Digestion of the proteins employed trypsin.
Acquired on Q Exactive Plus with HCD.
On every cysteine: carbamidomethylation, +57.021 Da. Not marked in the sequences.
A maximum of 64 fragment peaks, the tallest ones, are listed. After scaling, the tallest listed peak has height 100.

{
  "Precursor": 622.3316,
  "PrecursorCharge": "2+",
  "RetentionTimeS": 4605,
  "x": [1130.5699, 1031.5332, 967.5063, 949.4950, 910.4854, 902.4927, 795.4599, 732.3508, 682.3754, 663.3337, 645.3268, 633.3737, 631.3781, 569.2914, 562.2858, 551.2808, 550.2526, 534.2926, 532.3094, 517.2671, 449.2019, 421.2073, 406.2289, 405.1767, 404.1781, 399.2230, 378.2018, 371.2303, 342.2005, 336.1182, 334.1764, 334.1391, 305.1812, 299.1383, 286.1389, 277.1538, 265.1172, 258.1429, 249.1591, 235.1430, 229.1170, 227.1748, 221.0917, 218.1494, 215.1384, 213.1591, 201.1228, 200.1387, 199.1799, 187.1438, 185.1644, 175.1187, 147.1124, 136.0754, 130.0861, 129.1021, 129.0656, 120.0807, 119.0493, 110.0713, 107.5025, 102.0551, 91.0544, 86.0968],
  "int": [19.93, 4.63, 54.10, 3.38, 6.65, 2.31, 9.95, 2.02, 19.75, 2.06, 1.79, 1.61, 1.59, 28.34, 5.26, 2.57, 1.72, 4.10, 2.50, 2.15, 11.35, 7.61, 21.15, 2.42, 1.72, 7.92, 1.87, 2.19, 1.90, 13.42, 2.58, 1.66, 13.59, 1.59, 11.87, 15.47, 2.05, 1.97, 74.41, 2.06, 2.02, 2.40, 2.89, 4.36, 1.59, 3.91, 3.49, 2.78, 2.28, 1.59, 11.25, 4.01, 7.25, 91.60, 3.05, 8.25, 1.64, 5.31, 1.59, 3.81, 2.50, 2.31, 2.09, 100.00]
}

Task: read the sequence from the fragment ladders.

The 2+ precursor at m/z 622.3316 corresponds to a neutral mass of 1242.649 Da.

y series, C-terminal residue first, counted from water plus a proton (19.018):
y1 147.1124: +128.0946 = K
y2 218.1494: +71.0370 = A
y3 305.1812: +87.0318 = S
y4 406.2289: +101.0477 = T
y5 569.2914: +163.0625 = Y
y6 682.3754: +113.0840 = L/I
y7 795.4599: +113.0845 = L/I
y8 910.4854: +115.0255 = D
y9 967.5063: +57.0209 = G
y10 1130.5699: +163.0636 = Y
From: last y ion; to: whole peptide (MH+); difference: 113.09 = L/I

b series, N-terminal end first, starting from the mass of a proton (1.007):
b2 277.1538: +276.1465 = a gap (could be L/I + Y, in either order)
b3 334.1764: +57.0226 = G
b4 449.2019: +115.0255 = D
b5 562.2858: +113.0839 = L/I

Peptide match IYGDIIYTSAK; calc. mass 1242.650 Da. The mass differences alone cannot distinguish L from I.

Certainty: 99%
Fragment matches: 86.10 (imm. L/I), 136.08 (imm. Y), 249.16 (a2), 967.51 (y9), 569.29 (y5), 406.23 (y4), 1130.57 (y10), 682.38 (y6), 277.15 (b2), 305.18 (y3), 336.12 (int(YGD)), 286.14 (int(GDI)), 449.20 (b4), 795.46 (y7), 129.10 (y1-H2O), 399.22 (int(GDII)), 421.21 (a4), 147.11 (y1), 910.49 (y8), 562.29 (b5), 218.15 (y2), 534.29 (a5), 201.12 (y2-NH3), 949.50 (y9-H2O), 130.09 (y1-NH3), 221.09 (int(YG)), 200.14 (y2-H2O), 334.18 (b3), 551.28 (y5-H2O), 227.17 (int(II)), 199.18 (int(II-CO)), 265.12 (int(YT)), 229.12 (int(DI)), 342.20 (int(DII)), 378.20 (int(IYT))